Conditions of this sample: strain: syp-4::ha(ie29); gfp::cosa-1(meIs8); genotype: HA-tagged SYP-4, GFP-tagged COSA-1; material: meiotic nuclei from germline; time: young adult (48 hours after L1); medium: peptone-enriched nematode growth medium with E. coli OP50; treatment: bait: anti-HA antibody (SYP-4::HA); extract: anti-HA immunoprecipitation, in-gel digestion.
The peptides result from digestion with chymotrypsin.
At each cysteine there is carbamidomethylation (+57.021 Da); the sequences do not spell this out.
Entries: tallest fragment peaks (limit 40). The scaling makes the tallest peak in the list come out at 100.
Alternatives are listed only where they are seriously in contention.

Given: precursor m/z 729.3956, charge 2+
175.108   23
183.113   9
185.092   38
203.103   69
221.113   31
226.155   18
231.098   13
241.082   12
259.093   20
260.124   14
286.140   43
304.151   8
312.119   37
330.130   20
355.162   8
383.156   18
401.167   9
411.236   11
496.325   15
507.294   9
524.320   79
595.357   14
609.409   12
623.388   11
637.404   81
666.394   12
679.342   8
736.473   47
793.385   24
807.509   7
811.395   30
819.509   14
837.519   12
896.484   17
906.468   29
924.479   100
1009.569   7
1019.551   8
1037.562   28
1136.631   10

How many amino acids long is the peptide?
14 amino acid residues.

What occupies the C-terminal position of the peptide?
Threonine, symbol T.

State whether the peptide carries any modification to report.
No modifications to list.

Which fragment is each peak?
221.113 (y2 +TT); 259.093 (b2 +EE); 330.130 (b3 +A); 401.167 (b4 +A); 811.395 (b8); 924.479 (b9 +I); 1037.562 (b10 +I); 1136.631 (b11 +V); 203.103 (y2-H2O); 304.151 (y3-H2O); 241.082 (b2-H2O); 312.119 (b3-H2O); 383.156 (b4-H2O); 679.342 (b7-H2O); 793.385 (b8-H2O); 906.468 (b9-H2O); 1019.551 (b10-H2O); 231.098 (a2); 896.484 (a9); 1009.569 (a10); 226.155 (internal-PK); 411.236 (internal-PKAN); 524.320 (internal-PKANI); 637.404 (internal-PKANII)

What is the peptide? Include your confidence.
EEAAPKANIIVTTT
Certainty: 0.99

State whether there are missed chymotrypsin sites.
Zero.

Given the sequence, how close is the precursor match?
Expected m/z 729.3959; deviation -0.5 ppm.

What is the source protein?
Adenosylhomocysteinase (ahcy-1, P27604), residues 265 to 278.

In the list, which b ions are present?
b2, b3, b4, b8, b9, b10 and b11.